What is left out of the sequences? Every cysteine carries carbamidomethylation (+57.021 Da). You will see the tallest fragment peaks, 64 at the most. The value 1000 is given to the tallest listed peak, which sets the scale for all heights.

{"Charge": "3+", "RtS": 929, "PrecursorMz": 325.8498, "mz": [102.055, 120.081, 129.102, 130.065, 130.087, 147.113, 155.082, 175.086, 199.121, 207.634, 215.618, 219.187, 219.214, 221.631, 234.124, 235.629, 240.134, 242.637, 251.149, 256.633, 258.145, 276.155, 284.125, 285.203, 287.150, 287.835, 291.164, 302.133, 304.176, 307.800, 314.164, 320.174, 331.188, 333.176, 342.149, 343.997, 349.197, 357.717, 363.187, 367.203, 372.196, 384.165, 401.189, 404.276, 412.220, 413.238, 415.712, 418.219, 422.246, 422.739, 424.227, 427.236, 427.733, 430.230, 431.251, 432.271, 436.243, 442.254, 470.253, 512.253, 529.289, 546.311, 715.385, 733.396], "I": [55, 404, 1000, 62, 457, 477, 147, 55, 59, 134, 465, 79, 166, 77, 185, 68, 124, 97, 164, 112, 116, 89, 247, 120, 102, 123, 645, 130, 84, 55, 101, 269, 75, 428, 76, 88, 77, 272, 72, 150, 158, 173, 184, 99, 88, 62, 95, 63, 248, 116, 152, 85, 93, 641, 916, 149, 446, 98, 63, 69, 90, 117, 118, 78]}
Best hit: NFRKPGEK
Estimated confidence: 0.99
Mods: none; Chemical formula: C43H70N14O12; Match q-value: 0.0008; Protein: Non-POU domain-containing octamer-binding protein (NONO, Q15233); Order not fixed by the main ion series: none
Annotated peaks:
y1	147.113
y2	276.155
y3	333.176
y4	430.230
y4^2	215.618
y6^2	357.717
y7^2	431.251
y7^3	287.835
b3	418.219
b4	546.311
y1-18	129.102
y1-17	130.087
y2-18	258.145
y4-18	412.220
y7-18^2	422.246
y7-17^2	422.739
b3-17	401.189
b4-17	529.289
a2	234.124
prec-17^3	320.174
internal PG	155.082
internal PGE	284.125
internal RK	285.203
internal FR	304.176
internal FRK	432.271
imm E	102.055
imm F	120.081

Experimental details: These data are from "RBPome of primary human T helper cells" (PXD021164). Sample origin: Homo sapiens. Sample conditions: material: induced regulatory CD4+ T cells; treatment: UV crosslinking; extract: oligo-dT RNA interactome capture eluate, RNase treated. Proteins were proteolysed with trypsin. The fragmentation method was HCD, and the measurements were made on Q Exactive HF.